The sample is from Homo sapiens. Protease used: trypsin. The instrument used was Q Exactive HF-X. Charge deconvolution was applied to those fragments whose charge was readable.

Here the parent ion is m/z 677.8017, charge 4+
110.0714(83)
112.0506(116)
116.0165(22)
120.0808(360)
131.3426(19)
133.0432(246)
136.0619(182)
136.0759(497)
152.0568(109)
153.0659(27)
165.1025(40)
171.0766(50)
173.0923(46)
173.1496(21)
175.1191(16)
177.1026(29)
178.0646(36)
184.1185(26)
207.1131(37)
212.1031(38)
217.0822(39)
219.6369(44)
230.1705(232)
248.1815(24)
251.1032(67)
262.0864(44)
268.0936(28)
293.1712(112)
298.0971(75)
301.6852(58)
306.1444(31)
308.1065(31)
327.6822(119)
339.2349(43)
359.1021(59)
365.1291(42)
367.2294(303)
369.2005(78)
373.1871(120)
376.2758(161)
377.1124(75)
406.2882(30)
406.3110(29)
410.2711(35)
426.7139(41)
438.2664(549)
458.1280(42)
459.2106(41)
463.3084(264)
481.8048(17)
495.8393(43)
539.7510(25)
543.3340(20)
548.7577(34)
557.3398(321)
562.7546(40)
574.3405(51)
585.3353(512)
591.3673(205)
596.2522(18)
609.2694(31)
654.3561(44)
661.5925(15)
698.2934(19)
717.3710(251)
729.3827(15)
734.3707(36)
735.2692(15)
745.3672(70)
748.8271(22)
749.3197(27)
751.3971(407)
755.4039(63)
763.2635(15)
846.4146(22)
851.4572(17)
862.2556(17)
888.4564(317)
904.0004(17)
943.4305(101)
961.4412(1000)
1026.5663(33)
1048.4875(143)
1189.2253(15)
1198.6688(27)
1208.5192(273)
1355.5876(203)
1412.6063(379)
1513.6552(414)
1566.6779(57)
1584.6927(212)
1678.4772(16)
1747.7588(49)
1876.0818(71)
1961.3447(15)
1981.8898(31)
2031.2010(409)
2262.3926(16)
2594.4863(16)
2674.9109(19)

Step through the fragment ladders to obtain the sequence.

With m/z 677.8017 and charge 4+, the precursor has a neutral mass of 2707.178 Da.

y series, C-terminal end first, starting from the mass of water plus a proton (19.018):
y1 376.2758: +357.2580 = K(+229.16)
y2 463.3084: +87.0326 = S
y3 591.3673: +128.0589 = Q
y4 751.3971: +160.0298 = C(+57.02)
y5 888.4564: +137.0593 = H
y6 1048.4875: +160.0311 = C(+57.02)
y7 1208.5192: +160.0317 = C(+57.02)
y8 1355.5876: +147.0684 = F
y9 1412.6063: +57.0187 = G
y10 1513.6552: +101.0489 = T
y11 1584.6927: +71.0375 = A
y12 1747.7588: +163.0661 = Y
Last y -> MH+ (whole peptide): 960.43 = unidentified residues

b fragments, read from the N-terminus, starting with one proton (1.007):
b1 367.2294: +366.2221 = H with the terminal +229.16
b2 438.2664: +71.0370 = A
b3 585.3353: +147.0689 = F
b4 745.3672: +160.0319 = C(+57.02)
b5 846.4146: +101.0474 = T
b6 961.4412: +115.0266 = D

Peptide match (tmt)-HAFC(cam)TDYATGFC(cam)C(cam)HC(cam)QSK(tmt); calc. mass 2707.181 Da.

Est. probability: 0.99
Fragment ions: [(110.0714, "immonium H"), (120.0808, "immonium F"), (133.0432, "immonium C(cam)"), (136.0759, "immonium Y"), (173.0923, "int AT"), (184.1185, "b1++"), (217.0822, "int TD"), (219.6369, "b2++"), (230.1705, "intact tag"), (262.0864, "int C(cam)T"), (293.1712, "b3++"), (298.0971, "int C(cam)H"), (306.1444, "int TGF"), (308.1065, "int FC(cam)"), (339.2349, "a1"), (359.1021, "int C(cam)TD-H2O"), (365.1291, "int GFC(cam)"), (367.2294, "b1"), (373.1871, "b4++"), (376.2758, "y1"), (377.1124, "int C(cam)TD"), (410.2711, "a2"), (438.2664, "b2"), (458.1280, "int C(cam)C(cam)H"), (463.3084, "y2"), (557.3398, "a3"), (562.7546, "b7++"), (574.3405, "y3-NH3"), (585.3353, "b3"), (591.3673, "y3"), (596.2522, "y7-NH3++"), (698.2934, "y9-NH3++"), (717.3710, "a4"), (734.3707, "y4-NH3"), (745.3672, "b4"), (751.3971, "y4"), (846.4146, "b5"), (888.4564, "y5"), (943.4305, "b6-H2O"), (961.4412, "b6"), (1048.4875, "y6"), (1208.5192, "y7"), (1355.5876, "y8"), (1412.6063, "y9"), (1513.6552, "y10"), (1566.6779, "y11-H2O"), (1584.6927, "y11"), (1747.7588, "y12")]